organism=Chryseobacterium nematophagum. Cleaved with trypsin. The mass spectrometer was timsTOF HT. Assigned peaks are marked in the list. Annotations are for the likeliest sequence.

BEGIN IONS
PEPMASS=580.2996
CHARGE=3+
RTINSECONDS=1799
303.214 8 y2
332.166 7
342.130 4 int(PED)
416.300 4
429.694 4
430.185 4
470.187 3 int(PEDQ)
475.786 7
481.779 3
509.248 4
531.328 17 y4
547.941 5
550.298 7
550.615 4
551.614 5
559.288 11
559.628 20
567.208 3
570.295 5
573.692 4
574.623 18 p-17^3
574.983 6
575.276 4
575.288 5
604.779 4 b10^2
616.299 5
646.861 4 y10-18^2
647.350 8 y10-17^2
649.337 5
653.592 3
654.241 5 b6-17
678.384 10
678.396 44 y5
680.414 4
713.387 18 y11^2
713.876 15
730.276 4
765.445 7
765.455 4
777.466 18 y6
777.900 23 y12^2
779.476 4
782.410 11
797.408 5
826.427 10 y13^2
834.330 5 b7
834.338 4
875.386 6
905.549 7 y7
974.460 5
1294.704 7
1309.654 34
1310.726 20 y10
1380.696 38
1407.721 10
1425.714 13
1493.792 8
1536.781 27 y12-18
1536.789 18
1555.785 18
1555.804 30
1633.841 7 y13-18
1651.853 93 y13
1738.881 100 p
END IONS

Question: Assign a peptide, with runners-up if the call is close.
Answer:
  SPEDQNYKVFLDRK	99%

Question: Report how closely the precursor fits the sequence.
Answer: m/z (calc) = 580.2968; error = +4.8 ppm.

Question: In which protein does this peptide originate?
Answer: DUF255 domain-containing protein (D1632_07470, A0A3M7L9K7), residues 202 to 215 (shared; other genes: 1).

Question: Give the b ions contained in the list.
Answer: b7 and b10.